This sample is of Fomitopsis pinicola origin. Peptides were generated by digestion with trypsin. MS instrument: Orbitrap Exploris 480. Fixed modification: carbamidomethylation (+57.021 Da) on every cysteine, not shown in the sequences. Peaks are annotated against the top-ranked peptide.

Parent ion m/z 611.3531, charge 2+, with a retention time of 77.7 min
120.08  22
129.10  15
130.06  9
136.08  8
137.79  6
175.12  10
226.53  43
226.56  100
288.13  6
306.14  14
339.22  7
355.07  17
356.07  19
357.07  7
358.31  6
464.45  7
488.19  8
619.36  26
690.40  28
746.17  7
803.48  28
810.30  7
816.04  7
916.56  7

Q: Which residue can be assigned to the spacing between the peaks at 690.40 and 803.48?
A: The distance between the peaks is 113.08, which fits the residue mass of leucine or isoleucine (L/I), 113.08.

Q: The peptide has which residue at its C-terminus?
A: Residue: arginine (R).

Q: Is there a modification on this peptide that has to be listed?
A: No modification to report.

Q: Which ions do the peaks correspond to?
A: 120.08 Imm-F; 136.08 Imm-Y; 175.12 y1; 288.13 b3-H2O; 306.14 b3; 619.36 y5; 690.40 y6; 803.48 y7; 916.56 y8

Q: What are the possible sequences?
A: FGTLLAPYLAR (0.99)

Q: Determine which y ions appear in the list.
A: y1, y5, y6, y7 and y8.